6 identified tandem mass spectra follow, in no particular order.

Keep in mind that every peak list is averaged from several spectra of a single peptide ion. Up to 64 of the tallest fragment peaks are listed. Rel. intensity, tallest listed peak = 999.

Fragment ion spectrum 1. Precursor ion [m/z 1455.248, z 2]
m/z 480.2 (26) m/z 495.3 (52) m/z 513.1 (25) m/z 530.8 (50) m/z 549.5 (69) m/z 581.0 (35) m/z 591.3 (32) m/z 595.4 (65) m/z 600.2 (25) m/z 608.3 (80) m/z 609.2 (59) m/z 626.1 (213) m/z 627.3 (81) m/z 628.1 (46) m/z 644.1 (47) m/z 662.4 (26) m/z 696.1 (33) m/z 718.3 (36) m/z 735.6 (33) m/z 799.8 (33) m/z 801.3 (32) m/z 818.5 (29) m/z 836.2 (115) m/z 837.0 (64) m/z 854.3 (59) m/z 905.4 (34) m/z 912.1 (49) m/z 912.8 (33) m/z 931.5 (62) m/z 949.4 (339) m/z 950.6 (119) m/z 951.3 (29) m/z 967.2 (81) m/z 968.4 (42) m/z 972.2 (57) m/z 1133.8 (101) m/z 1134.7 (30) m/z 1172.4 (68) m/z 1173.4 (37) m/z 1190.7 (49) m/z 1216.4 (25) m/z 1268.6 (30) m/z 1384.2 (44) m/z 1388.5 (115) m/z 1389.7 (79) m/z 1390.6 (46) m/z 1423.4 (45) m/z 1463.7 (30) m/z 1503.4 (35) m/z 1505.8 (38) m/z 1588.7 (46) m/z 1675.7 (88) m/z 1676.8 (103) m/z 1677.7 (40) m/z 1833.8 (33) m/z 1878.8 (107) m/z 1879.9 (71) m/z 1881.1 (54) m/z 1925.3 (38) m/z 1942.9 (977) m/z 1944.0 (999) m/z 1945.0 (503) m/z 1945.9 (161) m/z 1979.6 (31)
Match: AATEGTIPLIPGISTVSELM[Oxidation]LGM[Oxidation]DYGLK [0.90]
Residues whose order the peaks leave open: T3-I7, P8-L9, P11-I13, T15-V16, S17-E18, L19-D24, Y25-K28
Peak annotations:
m/z 480.2 (26) [y4] m/z 495.3 (52) [none] m/z 513.1 (25) [b6-H2O] m/z 530.8 (50) [none] m/z 549.5 (69) [none] m/z 581.0 (35) [none] m/z 591.3 (32) [none] m/z 595.4 (65) [none] m/z 600.2 (25) [none] m/z 608.3 (80) [none] m/z 609.2 (59) [none] m/z 626.1 (213) [b7-H2O] m/z 627.3 (81) [none] m/z 628.1 (46) [none] m/z 644.1 (47) [b7] m/z 662.4 (26) [none] m/z 696.1 (33) [none] m/z 718.3 (36) [none] m/z 735.6 (33) [none] m/z 799.8 (33) [none] m/z 801.3 (32) [none] m/z 818.5 (29) [none] m/z 836.2 (115) [b9-H2O] m/z 837.0 (64) [none] m/z 854.3 (59) [b9] m/z 905.4 (34) [none] m/z 912.1 (49) [none] m/z 912.8 (33) [none] m/z 931.5 (62) [none] m/z 949.4 (339) [b10-H2O] m/z 950.6 (119) [b10-H2O isotope] m/z 951.3 (29) [none] m/z 967.2 (81) [none] m/z 968.4 (42) [none] m/z 972.2 (57) [none] m/z 1133.8 (101) [y21 2+] m/z 1134.7 (30) [none] m/z 1172.4 (68) [y10] m/z 1173.4 (37) [y10 isotope] m/z 1190.7 (49) [none] m/z 1216.4 (25) [none] m/z 1268.6 (30) [none] m/z 1384.2 (44) [y26 2+] m/z 1388.5 (115) [y12] m/z 1389.7 (79) [y12 isotope] m/z 1390.6 (46) [none] m/z 1423.4 (45) [none] m/z 1463.7 (30) [none] m/z 1503.4 (35) [none] m/z 1505.8 (38) [none] m/z 1588.7 (46) [y14] m/z 1675.7 (88) [y15] m/z 1676.8 (103) [y15 isotope] m/z 1677.7 (40) [none] m/z 1833.8 (33) [none] m/z 1878.8 (107) [none] m/z 1879.9 (71) [none] m/z 1881.1 (54) [none] m/z 1925.3 (38) [none] m/z 1942.9 (977) [y18] m/z 1944.0 (999) [y18 isotope] m/z 1945.0 (503) [none] m/z 1945.9 (161) [none] m/z 1979.6 (31) [none]

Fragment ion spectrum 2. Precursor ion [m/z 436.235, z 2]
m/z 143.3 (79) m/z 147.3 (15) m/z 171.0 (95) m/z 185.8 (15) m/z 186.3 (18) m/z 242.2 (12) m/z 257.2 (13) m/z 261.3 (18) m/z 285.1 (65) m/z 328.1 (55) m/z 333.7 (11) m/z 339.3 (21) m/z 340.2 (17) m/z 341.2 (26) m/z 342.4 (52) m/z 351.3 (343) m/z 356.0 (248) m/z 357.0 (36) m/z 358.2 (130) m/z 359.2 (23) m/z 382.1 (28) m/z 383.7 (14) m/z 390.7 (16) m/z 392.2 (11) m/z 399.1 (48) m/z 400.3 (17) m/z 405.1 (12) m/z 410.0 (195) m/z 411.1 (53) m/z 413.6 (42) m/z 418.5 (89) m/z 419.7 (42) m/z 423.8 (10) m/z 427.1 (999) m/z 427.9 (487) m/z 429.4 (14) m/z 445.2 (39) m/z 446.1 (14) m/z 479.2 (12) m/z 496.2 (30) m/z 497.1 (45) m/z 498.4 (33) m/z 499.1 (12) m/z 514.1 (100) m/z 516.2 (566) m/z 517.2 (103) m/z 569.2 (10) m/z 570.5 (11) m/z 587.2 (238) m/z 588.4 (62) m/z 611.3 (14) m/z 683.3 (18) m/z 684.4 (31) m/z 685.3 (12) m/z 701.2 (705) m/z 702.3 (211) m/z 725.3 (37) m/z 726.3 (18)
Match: GINAASPNK [0.99]
Residues whose order the peaks leave open: G1-I2, P7-N8
Peak annotations:
m/z 143.3 (79) [none] m/z 147.3 (15) [none] m/z 171.0 (95) [b2] m/z 185.8 (15) [none] m/z 186.3 (18) [none] m/z 242.2 (12) [none] m/z 257.2 (13) [none] m/z 261.3 (18) [none] m/z 285.1 (65) [b3] m/z 328.1 (55) [a4] m/z 333.7 (11) [none] m/z 339.3 (21) [none] m/z 340.2 (17) [none] m/z 341.2 (26) [y3-NH3] m/z 342.4 (52) [none] m/z 351.3 (343) [y7 2+] m/z 356.0 (248) [b4] m/z 357.0 (36) [b4 isotope] m/z 358.2 (130) [y3] m/z 359.2 (23) [y3 isotope] m/z 382.1 (28) [none] m/z 383.7 (14) [none] m/z 390.7 (16) [none] m/z 392.2 (11) [none] m/z 399.1 (48) [none] m/z 400.3 (17) [none] m/z 405.1 (12) [none] m/z 410.0 (195) [b5-NH3] m/z 411.1 (53) [b5-NH3 isotope] m/z 413.6 (42) [none] m/z 418.5 (89) [none] m/z 419.7 (42) [none] m/z 423.8 (10) [none] m/z 427.1 (999) [none] m/z 427.9 (487) [none] m/z 429.4 (14) [none] m/z 445.2 (39) [y4] m/z 446.1 (14) [y4 isotope] m/z 479.2 (12) [none] m/z 496.2 (30) [b6-H2O] m/z 497.1 (45) [b6-NH3] m/z 498.4 (33) [none] m/z 499.1 (12) [none] m/z 514.1 (100) [b6] m/z 516.2 (566) [y5] m/z 517.2 (103) [y5 isotope] m/z 569.2 (10) [none] m/z 570.5 (11) [none] m/z 587.2 (238) [y6] m/z 588.4 (62) [none] m/z 611.3 (14) [none] m/z 683.3 (18) [none] m/z 684.4 (31) [none] m/z 685.3 (12) [none] m/z 701.2 (705) [y7] m/z 702.3 (211) [y7 isotope] m/z 725.3 (37) [b8] m/z 726.3 (18) [b8 isotope]

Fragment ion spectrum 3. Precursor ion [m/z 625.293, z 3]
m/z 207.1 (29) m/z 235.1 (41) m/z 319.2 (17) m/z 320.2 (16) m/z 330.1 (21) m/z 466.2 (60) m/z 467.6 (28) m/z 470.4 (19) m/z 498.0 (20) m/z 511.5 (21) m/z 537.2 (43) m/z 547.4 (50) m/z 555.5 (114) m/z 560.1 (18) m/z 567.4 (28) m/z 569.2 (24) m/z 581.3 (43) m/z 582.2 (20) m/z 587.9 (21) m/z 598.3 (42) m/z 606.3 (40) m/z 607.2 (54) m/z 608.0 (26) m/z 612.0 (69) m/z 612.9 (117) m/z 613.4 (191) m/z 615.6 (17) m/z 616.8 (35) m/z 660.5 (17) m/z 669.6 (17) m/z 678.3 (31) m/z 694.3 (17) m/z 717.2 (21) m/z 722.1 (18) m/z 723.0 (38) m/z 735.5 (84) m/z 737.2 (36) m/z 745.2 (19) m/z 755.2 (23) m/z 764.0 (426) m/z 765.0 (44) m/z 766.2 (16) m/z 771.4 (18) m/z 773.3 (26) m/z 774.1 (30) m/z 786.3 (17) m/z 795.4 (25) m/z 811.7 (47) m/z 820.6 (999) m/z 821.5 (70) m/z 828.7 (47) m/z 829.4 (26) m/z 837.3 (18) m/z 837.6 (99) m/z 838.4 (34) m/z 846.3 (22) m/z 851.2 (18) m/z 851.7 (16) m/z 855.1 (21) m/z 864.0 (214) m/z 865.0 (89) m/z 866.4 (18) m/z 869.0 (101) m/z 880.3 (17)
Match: FSLGNMDDKELSAFGDK [0.99]
Residues whose order the peaks leave open: L11-S12, F14-K17
Peak annotations:
m/z 207.1 (29) [a2] m/z 235.1 (41) [b2] m/z 319.2 (17) [none] m/z 320.2 (16) [none] m/z 330.1 (21) [b3-H2O] m/z 466.2 (60) [y4] m/z 467.6 (28) [none] m/z 470.4 (19) [none] m/z 498.0 (20) [none] m/z 511.5 (21) [none] m/z 537.2 (43) [y5] m/z 547.4 (50) [none] m/z 555.5 (114) [y10 2+] m/z 560.1 (18) [none] m/z 567.4 (28) [none] m/z 569.2 (24) [b10 2+] m/z 581.3 (43) [none] m/z 582.2 (20) [none] m/z 587.9 (21) [none] m/z 598.3 (42) [none] m/z 606.3 (40) [y6-H2O] m/z 607.2 (54) [y6-NH3] m/z 608.0 (26) [none] m/z 612.0 (69) [none] m/z 612.9 (117) [y11 2+] m/z 613.4 (191) [none] m/z 615.6 (17) [none] m/z 616.8 (35) [none] m/z 660.5 (17) [none] m/z 669.6 (17) [none] m/z 678.3 (31) [y12 2+] m/z 694.3 (17) [none] m/z 717.2 (21) [none] m/z 722.1 (18) [none] m/z 723.0 (38) [none] m/z 735.5 (84) [y13 2+] m/z 737.2 (36) [none] m/z 745.2 (19) [none] m/z 755.2 (23) [none] m/z 764.0 (426) [y14 2+] m/z 765.0 (44) [none] m/z 766.2 (16) [none] m/z 771.4 (18) [none] m/z 773.3 (26) [none] m/z 774.1 (30) [none] m/z 786.3 (17) [none] m/z 795.4 (25) [none] m/z 811.7 (47) [none] m/z 820.6 (999) [y15 2+] m/z 821.5 (70) [none] m/z 828.7 (47) [none] m/z 829.4 (26) [none] m/z 837.3 (18) [none] m/z 837.6 (99) [none] m/z 838.4 (34) [none] m/z 846.3 (22) [none] m/z 851.2 (18) [none] m/z 851.7 (16) [none] m/z 855.1 (21) [none] m/z 864.0 (214) [y16 2+] m/z 865.0 (89) [none] m/z 866.4 (18) [y8] m/z 869.0 (101) [none] m/z 880.3 (17) [b8]

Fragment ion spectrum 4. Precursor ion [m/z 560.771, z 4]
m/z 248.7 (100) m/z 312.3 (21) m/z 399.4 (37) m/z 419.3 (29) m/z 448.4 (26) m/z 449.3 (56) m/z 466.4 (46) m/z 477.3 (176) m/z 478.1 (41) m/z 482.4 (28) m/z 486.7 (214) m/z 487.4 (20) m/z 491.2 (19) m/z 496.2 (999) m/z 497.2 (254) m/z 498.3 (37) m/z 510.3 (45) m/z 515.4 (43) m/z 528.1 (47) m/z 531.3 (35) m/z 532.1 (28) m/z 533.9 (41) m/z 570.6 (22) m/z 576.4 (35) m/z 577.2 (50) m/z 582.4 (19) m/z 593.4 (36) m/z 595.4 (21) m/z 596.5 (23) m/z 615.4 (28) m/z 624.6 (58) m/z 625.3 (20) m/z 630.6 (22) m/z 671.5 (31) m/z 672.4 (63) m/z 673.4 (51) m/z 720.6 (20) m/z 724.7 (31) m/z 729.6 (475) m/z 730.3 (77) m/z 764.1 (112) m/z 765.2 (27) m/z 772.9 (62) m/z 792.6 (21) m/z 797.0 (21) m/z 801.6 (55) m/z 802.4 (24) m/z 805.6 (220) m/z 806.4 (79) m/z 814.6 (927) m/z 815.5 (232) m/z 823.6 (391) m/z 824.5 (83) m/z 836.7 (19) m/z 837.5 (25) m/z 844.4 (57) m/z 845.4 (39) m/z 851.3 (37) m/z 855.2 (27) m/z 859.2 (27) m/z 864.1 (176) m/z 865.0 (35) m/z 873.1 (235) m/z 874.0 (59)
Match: FRDYFDHHEPLSTVPSHR [0.99]
Residues whose order the peaks leave open: F1-D3, F5-D6, H7-L11, S12-T13, P15-S16, H17-R18
Peak annotations:
m/z 248.7 (100) [y4 2+] m/z 312.3 (21) [y2] m/z 399.4 (37) [none] m/z 419.3 (29) [b3] m/z 448.4 (26) [none] m/z 449.3 (56) [none] m/z 466.4 (46) [none] m/z 477.3 (176) [none] m/z 478.1 (41) [none] m/z 482.4 (28) [none] m/z 486.7 (214) [b11 3+] m/z 487.4 (20) [none] m/z 491.2 (19) [none] m/z 496.2 (999) [y4] m/z 497.2 (254) [y4 isotope] m/z 498.3 (37) [none] m/z 510.3 (45) [none] m/z 515.4 (43) [none] m/z 528.1 (47) [none] m/z 531.3 (35) [none] m/z 532.1 (28) [none] m/z 533.9 (41) [none] m/z 570.6 (22) [none] m/z 576.4 (35) [none] m/z 577.2 (50) [none] m/z 582.4 (19) [b4] m/z 593.4 (36) [none] m/z 595.4 (21) [y5] m/z 596.5 (23) [none] m/z 615.4 (28) [none] m/z 624.6 (58) [none] m/z 625.3 (20) [none] m/z 630.6 (22) [none] m/z 671.5 (31) [none] m/z 672.4 (63) [none] m/z 673.4 (51) [none] m/z 720.6 (20) [none] m/z 724.7 (31) [none] m/z 729.6 (475) [b11 2+] m/z 730.3 (77) [none] m/z 764.1 (112) [b12-H2O 2+] m/z 765.2 (27) [none] m/z 772.9 (62) [none] m/z 792.6 (21) [none] m/z 797.0 (21) [none] m/z 801.6 (55) [none] m/z 802.4 (24) [none] m/z 805.6 (220) [none] m/z 806.4 (79) [none] m/z 814.6 (927) [b13-H2O 2+] m/z 815.5 (232) [none] m/z 823.6 (391) [b13 2+] m/z 824.5 (83) [none] m/z 836.7 (19) [none] m/z 837.5 (25) [none] m/z 844.4 (57) [b6] m/z 845.4 (39) [b6 isotope] m/z 851.3 (37) [none] m/z 855.2 (27) [none] m/z 859.2 (27) [none] m/z 864.1 (176) [b14-H2O 2+] m/z 865.0 (35) [none] m/z 873.1 (235) [b14 2+] m/z 874.0 (59) [none]

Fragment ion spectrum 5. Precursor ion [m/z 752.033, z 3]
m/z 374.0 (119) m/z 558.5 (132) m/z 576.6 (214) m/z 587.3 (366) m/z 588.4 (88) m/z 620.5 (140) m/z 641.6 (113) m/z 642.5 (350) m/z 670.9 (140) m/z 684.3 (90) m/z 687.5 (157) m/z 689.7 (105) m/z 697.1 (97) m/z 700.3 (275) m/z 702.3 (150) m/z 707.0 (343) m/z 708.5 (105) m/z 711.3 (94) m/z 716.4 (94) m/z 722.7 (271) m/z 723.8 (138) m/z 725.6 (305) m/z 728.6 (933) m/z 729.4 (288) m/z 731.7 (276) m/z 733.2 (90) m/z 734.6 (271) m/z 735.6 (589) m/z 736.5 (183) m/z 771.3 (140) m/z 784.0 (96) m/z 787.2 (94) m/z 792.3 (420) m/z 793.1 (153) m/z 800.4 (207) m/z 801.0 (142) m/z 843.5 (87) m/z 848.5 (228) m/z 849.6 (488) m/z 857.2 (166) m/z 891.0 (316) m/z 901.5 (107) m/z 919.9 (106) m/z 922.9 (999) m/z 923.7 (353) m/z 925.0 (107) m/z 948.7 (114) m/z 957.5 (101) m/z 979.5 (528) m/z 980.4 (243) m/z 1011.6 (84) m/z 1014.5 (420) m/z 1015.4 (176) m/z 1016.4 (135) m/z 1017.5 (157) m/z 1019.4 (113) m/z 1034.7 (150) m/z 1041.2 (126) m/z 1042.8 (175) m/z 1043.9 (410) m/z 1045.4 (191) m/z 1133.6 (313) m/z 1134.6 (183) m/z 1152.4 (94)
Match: APELM[Oxidation]IDGEMHGDAALVEAIR [0.98]
Residues whose order the peaks leave open: E3-L4, M5-I6, D7-G8, E9-M10, V17-E18, A19-R21
Peak annotations:
m/z 374.0 (119) [none] m/z 558.5 (132) [none] m/z 576.6 (214) [y11 2+] m/z 587.3 (366) [y5] m/z 588.4 (88) [y5 isotope] m/z 620.5 (140) [none] m/z 641.6 (113) [none] m/z 642.5 (350) [none] m/z 670.9 (140) [none] m/z 684.3 (90) [none] m/z 687.5 (157) [none] m/z 689.7 (105) [none] m/z 697.1 (97) [none] m/z 700.3 (275) [y6] m/z 702.3 (150) [none] m/z 707.0 (343) [b13 2+] m/z 708.5 (105) [none] m/z 711.3 (94) [none] m/z 716.4 (94) [none] m/z 722.7 (271) [none] m/z 723.8 (138) [none] m/z 725.6 (305) [none] m/z 728.6 (933) [y20 3+] m/z 729.4 (288) [none] m/z 731.7 (276) [none] m/z 733.2 (90) [none] m/z 734.6 (271) [none] m/z 735.6 (589) [none] m/z 736.5 (183) [none] m/z 771.3 (140) [y7] m/z 784.0 (96) [none] m/z 787.2 (94) [none] m/z 792.3 (420) [y15 2+] m/z 793.1 (153) [none] m/z 800.4 (207) [none] m/z 801.0 (142) [none] m/z 843.5 (87) [b8] m/z 848.5 (228) [none] m/z 849.6 (488) [none] m/z 857.2 (166) [none] m/z 891.0 (316) [none] m/z 901.5 (107) [none] m/z 919.9 (106) [none] m/z 922.9 (999) [y17 2+] m/z 923.7 (353) [none] m/z 925.0 (107) [none] m/z 948.7 (114) [b18 2+] m/z 957.5 (101) [y9] m/z 979.5 (528) [none] m/z 980.4 (243) [none] m/z 1011.6 (84) [none] m/z 1014.5 (420) [y10] m/z 1015.4 (176) [y10 isotope] m/z 1016.4 (135) [none] m/z 1017.5 (157) [none] m/z 1019.4 (113) [none] m/z 1034.7 (150) [none] m/z 1041.2 (126) [none] m/z 1042.8 (175) [none] m/z 1043.9 (410) [y19 2+] m/z 1045.4 (191) [none] m/z 1133.6 (313) [none] m/z 1134.6 (183) [none] m/z 1152.4 (94) [none]

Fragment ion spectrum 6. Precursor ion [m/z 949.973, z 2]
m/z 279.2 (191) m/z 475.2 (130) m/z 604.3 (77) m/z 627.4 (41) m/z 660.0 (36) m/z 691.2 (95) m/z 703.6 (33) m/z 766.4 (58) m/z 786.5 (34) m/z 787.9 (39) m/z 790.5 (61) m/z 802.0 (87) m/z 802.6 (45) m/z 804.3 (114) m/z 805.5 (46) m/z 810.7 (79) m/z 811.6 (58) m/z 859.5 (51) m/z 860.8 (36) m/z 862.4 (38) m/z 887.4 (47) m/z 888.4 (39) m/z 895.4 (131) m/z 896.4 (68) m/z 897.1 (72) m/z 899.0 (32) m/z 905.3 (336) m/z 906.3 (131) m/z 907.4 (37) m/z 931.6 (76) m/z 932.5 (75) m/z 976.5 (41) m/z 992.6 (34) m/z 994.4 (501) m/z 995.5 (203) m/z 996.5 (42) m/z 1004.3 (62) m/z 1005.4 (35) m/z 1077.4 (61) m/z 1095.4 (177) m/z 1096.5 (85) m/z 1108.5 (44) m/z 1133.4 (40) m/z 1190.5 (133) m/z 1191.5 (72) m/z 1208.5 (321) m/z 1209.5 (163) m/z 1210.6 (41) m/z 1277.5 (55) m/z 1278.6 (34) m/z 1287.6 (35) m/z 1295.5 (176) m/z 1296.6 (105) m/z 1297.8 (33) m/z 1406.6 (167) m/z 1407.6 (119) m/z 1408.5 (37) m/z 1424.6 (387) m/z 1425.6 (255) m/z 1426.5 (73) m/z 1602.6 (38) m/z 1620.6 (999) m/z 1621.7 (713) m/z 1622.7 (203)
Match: AIDDHTLEVTLSEPVPY [0.99]
Residues whose order the peaks leave open: A1-L7, P14-V15, P16-Y17
Peak annotations:
m/z 279.2 (191) [y2] m/z 475.2 (130) [y4] m/z 604.3 (77) [y5] m/z 627.4 (41) [none] m/z 660.0 (36) [none] m/z 691.2 (95) [y6] m/z 703.6 (33) [none] m/z 766.4 (58) [b7] m/z 786.5 (34) [none] m/z 787.9 (39) [none] m/z 790.5 (61) [none] m/z 802.0 (87) [b15-H2O 2+] m/z 802.6 (45) [none] m/z 804.3 (114) [y7] m/z 805.5 (46) [none] m/z 810.7 (79) [none] m/z 811.6 (58) [none] m/z 859.5 (51) [none] m/z 860.8 (36) [none] m/z 862.4 (38) [none] m/z 887.4 (47) [y8-H2O] m/z 888.4 (39) [none] m/z 895.4 (131) [b8] m/z 896.4 (68) [b8 isotope] m/z 897.1 (72) [none] m/z 899.0 (32) [none] m/z 905.3 (336) [y8] m/z 906.3 (131) [y8 isotope] m/z 907.4 (37) [none] m/z 931.6 (76) [none] m/z 932.5 (75) [none] m/z 976.5 (41) [b9-H2O] m/z 992.6 (34) [none] m/z 994.4 (501) [b9] m/z 995.5 (203) [b9 isotope] m/z 996.5 (42) [none] m/z 1004.3 (62) [y9] m/z 1005.4 (35) [y9 isotope] m/z 1077.4 (61) [b10-H2O] m/z 1095.4 (177) [b10] m/z 1096.5 (85) [b10 isotope] m/z 1108.5 (44) [none] m/z 1133.4 (40) [y10] m/z 1190.5 (133) [b11-H2O] m/z 1191.5 (72) [none] m/z 1208.5 (321) [b11] m/z 1209.5 (163) [b11 isotope] m/z 1210.6 (41) [none] m/z 1277.5 (55) [b12-H2O] m/z 1278.6 (34) [b12-H2O isotope] m/z 1287.6 (35) [none] m/z 1295.5 (176) [b12] m/z 1296.6 (105) [b12 isotope] m/z 1297.8 (33) [none] m/z 1406.6 (167) [b13-H2O] m/z 1407.6 (119) [b13-H2O isotope] m/z 1408.5 (37) [none] m/z 1424.6 (387) [b13] m/z 1425.6 (255) [b13 isotope] m/z 1426.5 (73) [none] m/z 1602.6 (38) [b15-H2O] m/z 1620.6 (999) [b15] m/z 1621.7 (713) [b15 isotope] m/z 1622.7 (203) [none]

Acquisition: organism=Escherichia coli. MS/MS fragmentation: CID. Fragments were measured at unit resolution, so match them within 0.5 m/z.